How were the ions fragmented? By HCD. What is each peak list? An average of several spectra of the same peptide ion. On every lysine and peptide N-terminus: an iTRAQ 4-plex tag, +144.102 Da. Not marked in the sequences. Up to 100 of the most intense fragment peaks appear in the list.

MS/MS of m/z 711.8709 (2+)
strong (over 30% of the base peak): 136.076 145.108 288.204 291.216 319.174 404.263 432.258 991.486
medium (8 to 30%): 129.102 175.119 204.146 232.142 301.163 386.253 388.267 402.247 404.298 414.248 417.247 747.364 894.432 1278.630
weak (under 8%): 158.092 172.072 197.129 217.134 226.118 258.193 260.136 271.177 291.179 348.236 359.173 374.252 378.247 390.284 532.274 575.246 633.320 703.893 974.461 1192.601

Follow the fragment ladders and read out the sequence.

The precursor, m/z 711.8709 with charge state 2+, has neutral mass 1421.727 Da.

y-ion series, C-terminus onward, starting at 19.018 (water plus a proton):
y1 175.119: +156.101 = R
y2 288.204: +113.085 = L/I
y3 417.247: +129.043 = E
y4 532.274: +115.027 = D
y5 633.320: +101.046 = T
y6 747.364: +114.044 = N
y7 894.432: +147.068 = F
y8 991.486: +97.054 = P
Delta (MH+ - last y): 431.25 = a gap that could be M + R, or T + W, after taking off the terminal +144.10

Start at 1.007 (a proton) and follow the b series from the N-terminus:
b1 232.142: +231.135 = S with the terminal +144.10
b2 319.174: +87.032 = S
b3 432.258: +113.084 = L/I

The matched sequence, SSLPFNTDEIR, has a theoretical mass of 1421.727 Da. Telling L from I takes more than these masses.

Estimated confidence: 0.99
Annotated peaks: 991.486 -> y8, 404.263 -> a3, 145.108 -> intact tag, 432.258 -> b3, 319.174 -> b2, 288.204 -> y2, 175.119 -> y1, 417.247 -> y3, 232.142 -> b1, 414.248 -> b3-H2O, 301.163 -> b2-H2O, 894.432 -> y7, 204.146 -> a1, 747.364 -> y6, 974.461 -> y8-NH3, 575.246 -> internal-PFNTD, 291.179 -> a2, 633.320 -> y5, 158.092 -> y1-NH3, 271.177 -> y2-NH3, 359.173 -> internal-PFN, 532.274 -> y4